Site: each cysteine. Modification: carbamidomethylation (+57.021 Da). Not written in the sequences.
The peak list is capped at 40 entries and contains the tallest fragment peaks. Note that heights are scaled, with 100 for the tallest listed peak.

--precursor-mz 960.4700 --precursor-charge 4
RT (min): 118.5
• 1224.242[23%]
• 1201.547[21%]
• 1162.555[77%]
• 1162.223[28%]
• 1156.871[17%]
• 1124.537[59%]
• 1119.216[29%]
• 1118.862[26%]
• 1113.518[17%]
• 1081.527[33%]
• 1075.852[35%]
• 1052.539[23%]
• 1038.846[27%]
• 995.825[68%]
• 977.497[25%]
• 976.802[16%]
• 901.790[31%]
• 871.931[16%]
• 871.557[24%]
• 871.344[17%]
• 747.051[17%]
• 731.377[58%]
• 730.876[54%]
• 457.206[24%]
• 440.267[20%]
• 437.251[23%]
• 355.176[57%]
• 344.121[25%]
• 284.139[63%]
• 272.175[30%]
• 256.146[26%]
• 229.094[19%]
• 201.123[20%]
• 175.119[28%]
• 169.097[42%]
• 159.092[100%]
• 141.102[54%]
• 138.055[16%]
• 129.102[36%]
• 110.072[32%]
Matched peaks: y1 +R 175.119; y23+++ 976.802; y24+++ +G 995.825; y25+++ +E 1038.846; y26+++ +Q 1081.527; y27+++ +E 1124.537; y28+++ +I 1162.223; y29+++ +W 1224.242; b2 +AP 169.097; b3 +W 355.176; a2 141.102; immonium W 159.092; y28+++ isotope 1162.555
Shortlist:
* APWIEQEGPEYWDRETQISKTNTQTYRENLR - 90%
Modified residues: none; Molecular formula: C168H252N48O56; Precursor error: +4.2 ppm; Intensity explained: 45%; Bonds covered: 8 of 30; Stretches of unproven order: A1-P2, P9-L30

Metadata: The sample was prepared from Homo sapiens. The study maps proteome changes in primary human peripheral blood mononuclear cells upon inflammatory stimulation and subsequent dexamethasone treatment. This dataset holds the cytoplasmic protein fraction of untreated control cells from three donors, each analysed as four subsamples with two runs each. Frag. method: HCD.